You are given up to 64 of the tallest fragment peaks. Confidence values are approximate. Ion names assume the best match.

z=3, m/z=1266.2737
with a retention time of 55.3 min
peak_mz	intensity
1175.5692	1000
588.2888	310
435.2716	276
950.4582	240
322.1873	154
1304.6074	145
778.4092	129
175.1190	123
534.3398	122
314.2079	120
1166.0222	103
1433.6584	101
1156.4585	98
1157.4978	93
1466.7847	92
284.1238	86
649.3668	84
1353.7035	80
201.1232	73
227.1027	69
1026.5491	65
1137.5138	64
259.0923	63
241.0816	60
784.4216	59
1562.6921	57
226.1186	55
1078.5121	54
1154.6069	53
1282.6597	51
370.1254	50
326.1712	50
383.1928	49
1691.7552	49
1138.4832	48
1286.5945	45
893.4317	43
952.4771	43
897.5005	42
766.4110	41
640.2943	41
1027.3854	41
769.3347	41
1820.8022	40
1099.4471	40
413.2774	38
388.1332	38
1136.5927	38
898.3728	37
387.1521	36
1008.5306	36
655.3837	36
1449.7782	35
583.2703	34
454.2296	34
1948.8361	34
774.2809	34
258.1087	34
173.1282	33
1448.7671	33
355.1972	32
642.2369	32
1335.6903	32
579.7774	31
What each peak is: y1 +R = 175.1190 | y2 +F = 322.1873 | y3 +L = 435.2716 | y4 +V = 534.3398 | y5 +D = 649.3668 | y6 +E = 778.4092 | y7 +D = 893.4317 | y8 +G = 950.4582 | y9 +Q = 1078.5121 | y10 +P = 1175.5692 | y10++ = 588.2888 | y11 +E = 1304.6074 | y12 +E = 1433.6584 | y13 +E = 1562.6921 | y14 +E = 1691.7552 | y15 +E = 1820.8022 | y16 +Q = 1948.8361 | y19++ +PEV = 1137.5138 | y20++ +G = 1166.0222 | b2 +SL = 201.1232 | b3 +L = 314.2079 | b4 +V = 413.2774 | b7 +GGQ = 655.3837 | b8 +E = 784.4216 | b9 +L = 897.5005 | b10 +E = 1026.5491 | b12 +GA = 1154.6069 | b13 +Q = 1282.6597 | b14 +A = 1353.7035 | b15 +L = 1466.7847 | y10-NH3++ = 579.7774 | y11-H2O = 1286.5945 | y20-NH3++ = 1157.4978 | b8-H2O = 766.4110 | b10-H2O = 1008.5306 | b12-H2O = 1136.5927 | b14-H2O = 1335.6903 | b15-H2O = 1448.7671 | a2 = 173.1282 | PQ internal = 226.1186 | PE internal = 227.1027 | EE-H2O internal = 241.0816 | QE internal = 258.1087 | EE internal = 259.0923 | GPE internal = 284.1238 | PEV internal = 326.1712 | EEE-H2O internal = 370.1254 | GPEV internal = 383.1928 | QEE internal = 387.1521 | EEE internal = 388.1332 | PEVQ internal = 454.2296 | PEVQE internal = 583.2703 | PQGDED internal = 642.2369 | b15-H2O 13C = 1449.7782
Possible identities:
1. SLLVGGQELEGAQALGPEVQEEEEEPQGDEDVLFR | near certain
Chemical formula: C162H254N42O63 | Calculated mass: 3795.7963 Da | Precursor mass error: +0.8 ppm | Share of listed intensity explained: 92% | Bond coverage: 28 of 34 | Protein match: Mucosal addressin cell adhesion molecule 1 (MADCAM1, Q13477) | Location: 150-184 | Organism: Homo sapiens

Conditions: Material from Homo sapiens was analysed. Precursor fragmentation: HCD.